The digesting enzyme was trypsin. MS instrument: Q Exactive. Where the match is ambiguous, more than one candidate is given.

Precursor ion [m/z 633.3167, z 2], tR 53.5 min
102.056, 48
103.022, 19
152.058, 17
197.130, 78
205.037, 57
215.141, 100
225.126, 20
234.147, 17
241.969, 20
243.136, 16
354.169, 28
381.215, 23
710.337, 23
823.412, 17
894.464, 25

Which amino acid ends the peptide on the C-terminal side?
Lysine [K].

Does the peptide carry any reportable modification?
No.

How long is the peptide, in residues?
11 residues long.

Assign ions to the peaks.
mz,ion
234.15,y2
381.22,y3
710.34,y6
823.41,y7
894.46,y8
243.14,b2
225.13,b2-H2O
354.17,b3-H2O
102.06,a1
215.14,a2

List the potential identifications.
  ELEALDDVFSK 99%

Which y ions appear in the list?
y2, y3, y6, y7 and y8.

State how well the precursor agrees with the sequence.
The m/z calculates to 633.3166, so the error is +0.1 ppm.